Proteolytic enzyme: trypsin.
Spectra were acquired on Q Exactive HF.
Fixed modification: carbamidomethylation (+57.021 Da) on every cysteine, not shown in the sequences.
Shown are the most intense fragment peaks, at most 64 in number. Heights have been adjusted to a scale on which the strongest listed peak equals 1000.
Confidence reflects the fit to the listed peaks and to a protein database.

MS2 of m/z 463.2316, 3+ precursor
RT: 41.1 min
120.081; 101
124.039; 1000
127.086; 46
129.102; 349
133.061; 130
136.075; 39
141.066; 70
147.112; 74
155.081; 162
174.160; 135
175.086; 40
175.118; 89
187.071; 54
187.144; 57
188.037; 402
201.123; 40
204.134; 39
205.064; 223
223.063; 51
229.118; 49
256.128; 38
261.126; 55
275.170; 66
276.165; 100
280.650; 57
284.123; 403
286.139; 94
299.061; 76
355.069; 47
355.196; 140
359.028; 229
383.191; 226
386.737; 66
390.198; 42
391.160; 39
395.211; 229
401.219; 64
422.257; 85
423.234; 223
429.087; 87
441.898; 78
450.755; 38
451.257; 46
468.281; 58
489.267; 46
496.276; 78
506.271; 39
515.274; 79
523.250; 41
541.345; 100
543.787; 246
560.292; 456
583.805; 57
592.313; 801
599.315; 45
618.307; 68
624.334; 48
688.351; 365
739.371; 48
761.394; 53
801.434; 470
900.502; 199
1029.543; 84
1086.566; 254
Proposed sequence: GM[Oxidation]PGEVLQHFTR [near certain, 99%]
Molecular formula: C60H94N18O18S | Calculated mass: 1386.6714 Da | Precursor mass error: +1.1 ppm | Share of listed intensity explained: 60% | Backbone bonds with an ion: 10 of 11 | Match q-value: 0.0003 | Neutral mass: 1386.673 Da
Annotated peaks:
y10++ 592.31
y6+ 801.43
y4+ 560.29
internal-PGE 284.12
y5+ 688.35
y9+ 1086.57
y9++ 543.79
y10+++ 395.21
internal-PGEV 383.19
b2+ 205.06
y3+ 423.23
y7+ 900.50
internal-PG 155.08
imm(F) 120.08
y2+ 276.17
internal-GEV 286.14
y1+ 175.12
y8+ 1029.54
y8++ 515.27
internal-PGEVL 496.28
precursor-CH4SO+++ 441.90
b2-CH4SO+ 141.07
y6++ 401.22
y4++ 280.65
y10-NH3++ 583.81
internal-GE 187.07
internal-EV 229.12
internal-PGEVLQ 624.33
internal-PG-CO 127.09
b6-CH4SO+ 523.25
internal-EV-CO 201.12
y8-H2O++ 506.27
y7++ 450.76